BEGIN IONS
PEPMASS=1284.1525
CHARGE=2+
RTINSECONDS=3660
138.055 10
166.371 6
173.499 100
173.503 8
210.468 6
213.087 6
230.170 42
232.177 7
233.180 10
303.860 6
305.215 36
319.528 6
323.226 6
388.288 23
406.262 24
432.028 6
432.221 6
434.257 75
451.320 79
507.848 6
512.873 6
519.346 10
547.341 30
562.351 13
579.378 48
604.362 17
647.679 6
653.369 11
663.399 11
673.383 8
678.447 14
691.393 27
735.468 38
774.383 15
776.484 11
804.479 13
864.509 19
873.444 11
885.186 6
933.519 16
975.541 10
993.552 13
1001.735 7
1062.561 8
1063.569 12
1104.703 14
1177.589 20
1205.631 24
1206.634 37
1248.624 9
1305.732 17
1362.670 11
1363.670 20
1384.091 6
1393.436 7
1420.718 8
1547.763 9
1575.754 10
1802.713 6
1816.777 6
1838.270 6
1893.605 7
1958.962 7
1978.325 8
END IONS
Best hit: (tmtpro)-ELGSLEEDANPDEEGVQK(tmtpro) [0.99]
PTMs: a TMTpro tag on the N-terminus and a TMTpro tag on K18; Molecular formula: C96[13C]14H177N23[15N]4O42; Calculated mass: 2566.2896 Da; Precursor mass error: +0.3 ppm; Bonds covered: 16 of 17; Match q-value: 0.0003; Protein match: Protein canopy homolog 3 (Cnpy3, G3V828); Measured neutral mass: 2566.290 Da; Order not fixed by the main ion series: P11-D12
Peaks accounted for: int PD at 213.09; whole tag at 305.22; a1 at 406.26; b1 at 434.26; y1 at 451.32; a2 at 519.35; b2 at 547.34; y2-NH3 at 562.35; y2 at 579.38; b3 at 604.36; a4 at 663.40; b4-H2O at 673.38; y3 at 678.45; b4 at 691.39; y4 at 735.47; a5 at 776.48; b5 at 804.48; y5 at 864.51; b6 at 933.52; y6-H2O at 975.54; y6 at 993.55; b7 at 1062.56; b8 at 1177.59; y8 at 1205.63; b9 at 1248.62; b10 at 1362.67

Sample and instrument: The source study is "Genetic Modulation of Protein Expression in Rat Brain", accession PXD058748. The sample under study is from Rattus norvegicus. The proteins underwent trypsin digestion. The instrument was Orbitrap Fusion, and the fragmentation method was HCD.